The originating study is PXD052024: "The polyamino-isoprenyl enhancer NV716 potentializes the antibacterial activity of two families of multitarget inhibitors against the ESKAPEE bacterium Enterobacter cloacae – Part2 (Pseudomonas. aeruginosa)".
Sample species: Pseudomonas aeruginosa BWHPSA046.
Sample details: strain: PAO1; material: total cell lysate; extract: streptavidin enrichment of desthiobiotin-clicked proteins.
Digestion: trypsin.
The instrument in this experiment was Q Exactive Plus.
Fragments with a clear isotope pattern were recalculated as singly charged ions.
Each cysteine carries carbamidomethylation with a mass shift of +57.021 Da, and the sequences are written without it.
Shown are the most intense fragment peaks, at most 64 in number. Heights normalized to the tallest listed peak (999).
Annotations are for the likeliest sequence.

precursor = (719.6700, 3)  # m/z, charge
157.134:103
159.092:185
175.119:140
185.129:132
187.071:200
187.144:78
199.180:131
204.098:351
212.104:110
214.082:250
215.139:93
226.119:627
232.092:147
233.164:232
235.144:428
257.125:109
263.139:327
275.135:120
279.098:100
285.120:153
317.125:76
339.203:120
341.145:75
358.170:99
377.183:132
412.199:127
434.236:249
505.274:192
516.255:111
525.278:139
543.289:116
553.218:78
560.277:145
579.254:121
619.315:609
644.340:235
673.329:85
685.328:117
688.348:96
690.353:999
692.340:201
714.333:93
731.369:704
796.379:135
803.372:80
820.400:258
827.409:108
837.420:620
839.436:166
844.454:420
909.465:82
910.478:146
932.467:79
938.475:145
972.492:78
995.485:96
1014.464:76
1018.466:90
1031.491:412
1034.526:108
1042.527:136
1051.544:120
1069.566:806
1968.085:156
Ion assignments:
immonium W: 159.09
y1+: 175.12
a3+: 204.10
b3-H2O+: 214.08
b3+: 232.09
int(ANA): 257.13
b4-H2O+: 285.12
int(ANAT): 358.17
int(PQW): 412.20
y4+: 434.24
y5+: 505.27
int(PQWL): 525.28
y6+: 619.32
y7-NH3+: 673.33
int(PQWLY): 688.35
y7+: 690.35
int(PQWLYD): 803.37
y8-NH3+: 820.40
b8+: 827.41
y8+: 837.42
y9+: 938.48
Suggested sequence: SGSAPQWLYDNTFANATSAR (confident, 99%)
Modified residues: none
Theoretical neutral mass: 2155.9923 Da
Precursor error: -1.9 ppm
Cleavages seen: 9 of 19
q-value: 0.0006
Order not shown by the fragments: S1-S3, A4-L8, Y9-N11, T17-A19